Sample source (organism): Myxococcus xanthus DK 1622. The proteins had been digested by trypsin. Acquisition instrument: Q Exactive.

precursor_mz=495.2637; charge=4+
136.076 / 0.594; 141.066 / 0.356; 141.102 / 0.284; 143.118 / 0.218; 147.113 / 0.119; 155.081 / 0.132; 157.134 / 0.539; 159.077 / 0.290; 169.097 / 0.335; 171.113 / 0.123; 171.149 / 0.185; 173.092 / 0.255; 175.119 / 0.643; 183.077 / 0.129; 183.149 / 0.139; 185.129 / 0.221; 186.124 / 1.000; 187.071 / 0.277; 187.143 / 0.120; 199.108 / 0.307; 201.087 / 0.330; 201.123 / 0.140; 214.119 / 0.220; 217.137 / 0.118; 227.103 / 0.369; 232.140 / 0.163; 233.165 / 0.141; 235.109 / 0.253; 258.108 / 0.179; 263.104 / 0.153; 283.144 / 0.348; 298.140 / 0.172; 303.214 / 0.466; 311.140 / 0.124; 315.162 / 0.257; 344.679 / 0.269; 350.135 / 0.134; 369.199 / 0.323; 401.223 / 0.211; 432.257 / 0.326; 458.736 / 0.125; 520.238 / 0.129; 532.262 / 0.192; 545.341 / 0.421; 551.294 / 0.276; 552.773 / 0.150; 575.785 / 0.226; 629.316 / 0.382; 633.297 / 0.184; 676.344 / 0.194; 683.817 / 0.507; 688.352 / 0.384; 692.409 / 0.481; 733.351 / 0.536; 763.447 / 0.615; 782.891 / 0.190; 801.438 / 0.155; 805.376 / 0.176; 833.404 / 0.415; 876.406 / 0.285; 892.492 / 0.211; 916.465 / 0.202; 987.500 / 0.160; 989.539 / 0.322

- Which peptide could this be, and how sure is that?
  IAGEVKDFEPEAFIEKR
ID confidence: firm

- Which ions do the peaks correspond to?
  y1	175.12
y2	303.21
y3	432.26
y4	545.34
y5	692.41
y6	763.45
y7	892.49
y8	989.54
b2	185.13
a2	157.13
int. AGE	258.11
int. PEA	298.14
int. KDFE	520.24

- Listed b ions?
  b2.

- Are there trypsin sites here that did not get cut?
  2, after K6 and K16.

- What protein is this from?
  3-oxoacyl-[acyl-carrier-protein] synthase 2 (fabF, Q1D343), residues 50 to 66.